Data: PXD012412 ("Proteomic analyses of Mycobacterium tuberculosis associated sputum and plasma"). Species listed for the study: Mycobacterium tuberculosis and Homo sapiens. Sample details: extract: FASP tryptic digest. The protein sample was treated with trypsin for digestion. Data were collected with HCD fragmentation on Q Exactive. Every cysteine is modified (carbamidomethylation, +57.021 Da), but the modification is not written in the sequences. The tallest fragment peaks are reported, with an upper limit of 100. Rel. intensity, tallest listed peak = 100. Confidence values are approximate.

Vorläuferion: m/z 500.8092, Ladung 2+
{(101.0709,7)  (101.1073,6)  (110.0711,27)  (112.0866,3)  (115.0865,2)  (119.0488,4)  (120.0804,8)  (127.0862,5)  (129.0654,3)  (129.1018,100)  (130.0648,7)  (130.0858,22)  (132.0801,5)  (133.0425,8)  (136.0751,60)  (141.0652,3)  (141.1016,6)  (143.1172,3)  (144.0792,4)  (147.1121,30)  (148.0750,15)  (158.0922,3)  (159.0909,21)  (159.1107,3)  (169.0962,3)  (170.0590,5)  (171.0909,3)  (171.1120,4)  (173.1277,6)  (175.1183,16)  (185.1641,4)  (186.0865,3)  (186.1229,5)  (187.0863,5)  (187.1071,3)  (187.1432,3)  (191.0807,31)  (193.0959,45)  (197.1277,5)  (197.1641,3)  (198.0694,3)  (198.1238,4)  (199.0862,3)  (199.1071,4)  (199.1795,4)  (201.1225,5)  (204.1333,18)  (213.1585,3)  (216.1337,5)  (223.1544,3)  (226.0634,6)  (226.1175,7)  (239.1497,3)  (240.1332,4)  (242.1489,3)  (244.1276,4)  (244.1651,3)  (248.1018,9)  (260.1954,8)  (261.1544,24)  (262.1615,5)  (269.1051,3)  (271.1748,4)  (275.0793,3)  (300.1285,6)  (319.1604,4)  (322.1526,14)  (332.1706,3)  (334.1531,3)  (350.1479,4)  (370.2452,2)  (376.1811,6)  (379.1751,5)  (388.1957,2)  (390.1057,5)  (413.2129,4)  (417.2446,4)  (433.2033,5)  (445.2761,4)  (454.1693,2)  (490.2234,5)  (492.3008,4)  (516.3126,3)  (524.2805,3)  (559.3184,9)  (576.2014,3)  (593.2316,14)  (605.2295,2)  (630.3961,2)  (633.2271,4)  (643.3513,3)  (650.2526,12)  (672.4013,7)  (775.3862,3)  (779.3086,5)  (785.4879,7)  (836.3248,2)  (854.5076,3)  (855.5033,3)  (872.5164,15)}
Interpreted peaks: {"y1": 147.1121, "y2": 260.1954, "y4": 445.2761, "y5": 559.3184, "y6": 672.4013, "y7": 785.4879, "y8": 872.5164, "b2": 216.1337, "b8": 854.5076, "y1-H2O": 129.1018, "y1-NH3": 130.0858, "y3-H2O": 370.2452, "b2-H2O": 198.1238, "b2-NH3": 199.1071, "a1": 101.1073, "precursor-NH3(2+)": 492.3008, "imm Q": 101.0709}
Rank 1: KSLINGQIK (99%)
Mods: none; Calculated mass: 999.6077 Da; Intensity explained: 29%; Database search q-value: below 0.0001; From protein: Transcobalamin-1 (TCN1, P20061); Location: 200-208; Measured neutral mass: 999.604 Da; Stretches of unproven order: G6-Q7